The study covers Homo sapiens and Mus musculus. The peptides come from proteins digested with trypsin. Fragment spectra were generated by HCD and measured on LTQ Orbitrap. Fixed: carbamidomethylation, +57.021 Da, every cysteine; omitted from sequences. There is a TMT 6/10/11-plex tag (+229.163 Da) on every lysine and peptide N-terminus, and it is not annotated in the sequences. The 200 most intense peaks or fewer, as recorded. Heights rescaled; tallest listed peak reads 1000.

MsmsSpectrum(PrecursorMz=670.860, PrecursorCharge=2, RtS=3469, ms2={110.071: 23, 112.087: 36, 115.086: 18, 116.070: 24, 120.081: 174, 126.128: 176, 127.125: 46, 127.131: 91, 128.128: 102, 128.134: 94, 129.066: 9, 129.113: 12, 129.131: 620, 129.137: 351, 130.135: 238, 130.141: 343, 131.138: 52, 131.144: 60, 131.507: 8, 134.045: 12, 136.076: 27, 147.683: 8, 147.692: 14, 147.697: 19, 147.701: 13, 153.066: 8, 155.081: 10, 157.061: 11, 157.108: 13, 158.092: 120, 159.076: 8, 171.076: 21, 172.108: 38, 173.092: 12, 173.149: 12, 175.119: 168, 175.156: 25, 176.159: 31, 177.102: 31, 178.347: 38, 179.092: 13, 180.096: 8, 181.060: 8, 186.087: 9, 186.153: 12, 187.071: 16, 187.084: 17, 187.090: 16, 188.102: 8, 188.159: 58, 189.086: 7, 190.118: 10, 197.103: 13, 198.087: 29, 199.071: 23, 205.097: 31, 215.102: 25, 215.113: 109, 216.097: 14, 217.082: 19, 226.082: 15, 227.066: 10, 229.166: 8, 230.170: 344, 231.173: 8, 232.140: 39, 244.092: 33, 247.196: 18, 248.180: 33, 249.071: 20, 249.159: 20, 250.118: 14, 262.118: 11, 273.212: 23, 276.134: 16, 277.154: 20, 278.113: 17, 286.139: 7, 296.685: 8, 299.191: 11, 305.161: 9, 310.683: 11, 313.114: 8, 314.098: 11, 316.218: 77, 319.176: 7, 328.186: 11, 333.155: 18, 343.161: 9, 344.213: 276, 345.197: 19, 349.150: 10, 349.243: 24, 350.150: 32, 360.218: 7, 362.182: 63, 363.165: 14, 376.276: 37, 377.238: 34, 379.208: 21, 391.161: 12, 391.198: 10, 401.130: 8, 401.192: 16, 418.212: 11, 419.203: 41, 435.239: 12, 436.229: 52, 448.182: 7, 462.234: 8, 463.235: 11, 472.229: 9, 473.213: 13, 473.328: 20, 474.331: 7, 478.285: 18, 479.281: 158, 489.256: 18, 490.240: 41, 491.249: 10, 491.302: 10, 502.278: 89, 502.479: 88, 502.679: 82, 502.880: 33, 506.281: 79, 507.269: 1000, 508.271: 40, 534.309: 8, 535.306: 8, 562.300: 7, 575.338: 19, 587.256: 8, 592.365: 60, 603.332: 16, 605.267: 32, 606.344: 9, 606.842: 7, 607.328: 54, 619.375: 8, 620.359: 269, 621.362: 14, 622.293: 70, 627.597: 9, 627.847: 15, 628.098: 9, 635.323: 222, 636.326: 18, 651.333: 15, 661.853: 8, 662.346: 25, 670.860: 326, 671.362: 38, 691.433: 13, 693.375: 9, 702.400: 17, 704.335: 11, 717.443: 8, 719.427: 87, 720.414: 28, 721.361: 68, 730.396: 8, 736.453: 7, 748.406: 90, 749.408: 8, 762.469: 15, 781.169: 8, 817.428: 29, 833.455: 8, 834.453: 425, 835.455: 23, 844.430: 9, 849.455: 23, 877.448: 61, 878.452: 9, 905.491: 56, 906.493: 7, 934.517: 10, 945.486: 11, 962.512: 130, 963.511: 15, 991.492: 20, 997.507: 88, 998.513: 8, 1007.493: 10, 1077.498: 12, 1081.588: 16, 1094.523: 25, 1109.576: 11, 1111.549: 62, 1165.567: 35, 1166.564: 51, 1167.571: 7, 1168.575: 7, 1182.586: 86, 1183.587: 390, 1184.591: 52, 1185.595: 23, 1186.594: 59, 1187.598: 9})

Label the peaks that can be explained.
112.087 = immonium R-NH3; 120.081 = immonium F; 126.128 = tag reporter; 127.125 = tag reporter; 127.131 = tag reporter; 128.128 = tag reporter; 128.134 = tag reporter; 129.066 = AG internal; 129.113 = immonium R; 129.131 = tag reporter; 129.137 = tag reporter; 130.135 = tag reporter; 130.141 = tag reporter; 131.138 = tag reporter; 131.144 = tag reporter; 136.076 = immonium Y; 157.108 = y1-H2O; 158.092 = y1-NH3; 159.076 = DA-CO internal; 175.119 = y1; 177.102 = GF-CO internal; 187.071 = DA internal; 205.097 = GF internal; 215.102 = VD internal; 215.113 = y2-NH3; 230.170 = whole tag; 231.173 = whole tag isotope; 232.140 = y2; 244.092 = DAG internal; 249.159 = YI-CO internal; 262.118 = GFG internal; 276.134 = AGF internal; 277.154 = YI internal; 286.139 = VDA internal; 316.218 = a1; 328.186 = IVD internal; 333.155 = AGFG internal; 343.161 = VDAG internal; 344.213 = b1; 362.182 = y3-NH3; 379.208 = y3; 391.161 = DAGF internal; 419.203 = y4-NH3; 436.229 = y4; 479.281 = a2; 490.240 = y5-NH3; 491.249 = YIVD internal; 592.365 = a3; 603.332 = b3-NH3; 605.267 = y6-NH3; 620.359 = b3; 621.362 = b3 isotope; 622.293 = y6; 661.853 = parent-H2O²⁺; 662.346 = parent-NH3²⁺; 670.860 = parent²⁺; 671.362 = parent²⁺ isotope; 691.433 = a4; 702.400 = b4-NH3; 704.335 = y7-NH3; 719.427 = b4; 721.361 = y7; 817.428 = b5-NH3; 834.453 = b5; 835.455 = b5 isotope; 905.491 = b6; 906.493 = b6 isotope; 934.517 = a7; 945.486 = b7-NH3; 962.512 = b7; 963.511 = b7 isotope; 997.507 = y9; 998.513 = y9 isotope; 1081.588 = a8; 1109.576 = b8

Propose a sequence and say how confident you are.
NYIVDAGFGR
Confidence in the match: very high, 98%

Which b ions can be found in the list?
b1, b3, b4, b5, b6, b7 and b8.

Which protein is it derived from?
Arylamine N-acetyltransferase 1 (NAT1, P18440, Homo sapiens), residues 118 to 127.

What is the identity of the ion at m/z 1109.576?
Peak at m/z 1109.576, assigned b8: the first 8 residues (NYIVDAGF), charge 1+.

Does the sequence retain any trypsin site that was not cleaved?
Count: 0.